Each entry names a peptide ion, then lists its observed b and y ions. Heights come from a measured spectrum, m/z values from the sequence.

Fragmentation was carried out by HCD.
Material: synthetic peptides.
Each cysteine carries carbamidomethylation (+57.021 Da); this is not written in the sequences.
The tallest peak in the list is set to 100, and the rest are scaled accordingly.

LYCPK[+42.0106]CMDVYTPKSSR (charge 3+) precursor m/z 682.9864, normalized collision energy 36
mz = 175.12 I = 18 annotation = y(1)
mz = 262.15 I = 3 annotation = y(2)
mz = 277.15 I = 33 annotation = b(2)
mz = 287.67 I = 18 annotation = y(5)^2
mz = 338.19 I = 5 annotation = y(6)^2
mz = 349.18 I = 20 annotation = y(3)
mz = 437.19 I = 13 annotation = b(3)
mz = 477.28 I = 6 annotation = y(4)
mz = 574.33 I = 100 annotation = y(5)
mz = 675.38 I = 35 annotation = y(6)
mz = 757.36 I = 4 annotation = y(12)^2
mz = 805.89 I = 26 annotation = y(13)^2
mz = 838.44 I = 65 annotation = y(7)
mz = 937.51 I = 39 annotation = y(8)
mz = 967.43 I = 12 annotation = y(15)^2
mz = 1052.54 I = 33 annotation = y(9)
mz = 1183.58 I = 33 annotation = y(10)
mz = 1343.61 I = 59 annotation = y(11)
mz = 1513.71 I = 4 annotation = y(12)

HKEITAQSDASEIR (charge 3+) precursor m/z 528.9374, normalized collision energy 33
mz = 175.12 I = 17 annotation = y(1)
mz = 254.65 I = 1 annotation = b(4)^2
mz = 266.16 I = 13 annotation = b(2)
mz = 288.16 I = 2 annotation = y(5)^2
mz = 288.20 I = 45 annotation = y(2)
mz = 305.17 I = 8 annotation = b(5)^2
mz = 340.69 I = 19 annotation = b(6)^2
mz = 345.67 I = 1 annotation = y(6)^2
mz = 389.19 I = 3 annotation = y(7)^2
mz = 395.20 I = 12 annotation = b(3)
mz = 404.72 I = 14 annotation = b(7)^2
mz = 417.25 I = 15 annotation = y(3)
mz = 448.24 I = 6 annotation = b(8)^2
mz = 453.22 I = 3 annotation = y(8)^2
mz = 488.74 I = 2 annotation = y(9)^2
mz = 504.28 I = 61 annotation = y(4)
mz = 505.75 I = 17 annotation = b(9)^2
mz = 508.29 I = 14 annotation = b(4)
mz = 541.27 I = 2 annotation = b(10)^2
mz = 575.31 I = 79 annotation = y(5)
mz = 609.34 I = 10 annotation = b(5)
mz = 680.37 I = 18 annotation = b(6)
mz = 690.34 I = 55 annotation = y(6)
mz = 724.37 I = 1 annotation = y(13)^2
mz = 777.37 I = 100 annotation = y(7)
mz = 808.43 I = 5 annotation = b(7)
mz = 905.43 I = 15 annotation = y(8)
mz = 976.47 I = 5 annotation = y(9)

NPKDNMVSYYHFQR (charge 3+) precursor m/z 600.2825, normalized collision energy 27
mz = 175.12 I = 33 annotation = y(1)
mz = 294.16 I = 33 annotation = y(4)^2
mz = 375.69 I = 44 annotation = y(5)^2
mz = 443.71 I = 22 annotation = b(8)^2
mz = 450.25 I = 56 annotation = y(3)
mz = 457.22 I = 22 annotation = y(6)^2
mz = 500.74 I = 44 annotation = y(7)^2
mz = 587.30 I = 100 annotation = y(4)
mz = 672.81 I = 11 annotation = y(10)^2
mz = 675.30 I = 11 annotation = b(11)^2
mz = 700.31 I = 78 annotation = b(6)
mz = 730.32 I = 100 annotation = y(11)^2
mz = 750.37 I = 78 annotation = y(5)
mz = 794.37 I = 67 annotation = y(12)^2
mz = 799.38 I = 33 annotation = b(7)
mz = 842.90 I = 33 annotation = y(13)^2
mz = 886.41 I = 22 annotation = b(8)
mz = 913.43 I = 33 annotation = y(6)
mz = 1000.46 I = 89 annotation = y(7)
mz = 1049.47 I = 11 annotation = b(9)

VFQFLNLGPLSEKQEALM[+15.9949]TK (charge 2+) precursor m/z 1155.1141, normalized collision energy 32
mz = 147.11 I = 3 annotation = y(1)
mz = 247.14 I = 21 annotation = b(2)
mz = 248.16 I = 16 annotation = y(2)
mz = 375.20 I = 100 annotation = b(3)
mz = 395.20 I = 31 annotation = y(3)
mz = 508.28 I = 18 annotation = y(4)
mz = 522.27 I = 34 annotation = b(4)
mz = 579.32 I = 19 annotation = y(5)
mz = 635.36 I = 26 annotation = b(5)
mz = 695.87 I = 2 annotation = y(12)^2
mz = 708.36 I = 8 annotation = y(6)
mz = 724.38 I = 5 annotation = y(13)^2
mz = 749.40 I = 25 annotation = b(6)
mz = 780.92 I = 3 annotation = y(14)^2
mz = 836.42 I = 9 annotation = y(7)
mz = 837.94 I = 12 annotation = y(15)^2
mz = 862.48 I = 33 annotation = b(7)
mz = 894.48 I = 5 annotation = y(16)^2
mz = 919.50 I = 4 annotation = b(8)
mz = 964.51 I = 10 annotation = y(8)
mz = 968.02 I = 9 annotation = y(17)^2
mz = 1032.05 I = 4 annotation = y(18)^2
mz = 1093.56 I = 4 annotation = y(9)
mz = 1180.59 I = 10 annotation = y(10)
mz = 1390.72 I = 25 annotation = y(12)
mz = 1447.75 I = 52 annotation = y(13)
mz = 1560.83 I = 11 annotation = y(14)

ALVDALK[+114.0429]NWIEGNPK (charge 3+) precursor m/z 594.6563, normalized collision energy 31
mz = 147.11 I = 3 annotation = y(1)
mz = 185.13 I = 97 annotation = b(2)
mz = 244.17 I = 49 annotation = y(2)
mz = 284.20 I = 12 annotation = b(3)
mz = 329.18 I = 4 annotation = y(6)^2
mz = 358.21 I = 5 annotation = y(3)
mz = 399.22 I = 16 annotation = b(4)
mz = 415.23 I = 35 annotation = y(4)
mz = 422.22 I = 3 annotation = y(7)^2
mz = 470.26 I = 11 annotation = b(5)
mz = 479.24 I = 1 annotation = y(8)^2
mz = 544.27 I = 100 annotation = y(5)
mz = 563.31 I = 1 annotation = b(9)^2
mz = 583.34 I = 7 annotation = b(6)
mz = 600.31 I = 35 annotation = y(9)^2
mz = 656.85 I = 32 annotation = y(10)^2
mz = 657.36 I = 100 annotation = y(6)
mz = 684.37 I = 7 annotation = b(11)^2
mz = 692.37 I = 23 annotation = y(11)^2
mz = 749.89 I = 42 annotation = y(12)^2
mz = 799.42 I = 56 annotation = y(13)^2
mz = 825.48 I = 2 annotation = b(7)
mz = 843.44 I = 37 annotation = y(7)
mz = 855.96 I = 2 annotation = y(14)^2
mz = 939.53 I = 6 annotation = b(8)
mz = 957.48 I = 61 annotation = y(8)
mz = 1125.61 I = 4 annotation = b(9)
mz = 1199.62 I = 18 annotation = y(9)
mz = 1312.70 I = 3 annotation = y(10)

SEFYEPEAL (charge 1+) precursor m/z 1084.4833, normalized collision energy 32
mz = 132.10 I = 5 annotation = y(1)
mz = 203.14 I = 6 annotation = y(2)
mz = 217.08 I = 29 annotation = b(2)
mz = 332.18 I = 6 annotation = y(3)
mz = 364.15 I = 48 annotation = b(3)
mz = 429.23 I = 100 annotation = y(4)
mz = 527.21 I = 9 annotation = b(4)
mz = 558.28 I = 4 annotation = y(5)
mz = 656.26 I = 5 annotation = b(5)
mz = 953.39 I = 2 annotation = b(8)

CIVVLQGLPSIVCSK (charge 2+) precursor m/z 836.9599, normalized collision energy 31
mz = 147.11 I = 2 annotation = y(1)
mz = 234.14 I = 6 annotation = y(2)
mz = 274.12 I = 79 annotation = b(2)
mz = 373.19 I = 93 annotation = b(3)
mz = 394.18 I = 30 annotation = y(3)
mz = 472.26 I = 33 annotation = b(4)
mz = 493.24 I = 25 annotation = y(4)
mz = 585.34 I = 8 annotation = b(5)
mz = 606.33 I = 6 annotation = y(5)
mz = 770.42 I = 7 annotation = b(7)
mz = 790.41 I = 100 annotation = y(7)
mz = 903.50 I = 12 annotation = y(8)
mz = 960.52 I = 57 annotation = y(9)
mz = 1088.58 I = 26 annotation = y(10)
mz = 1201.66 I = 41 annotation = y(11)
mz = 1300.73 I = 20 annotation = y(12)
mz = 1399.80 I = 11 annotation = y(13)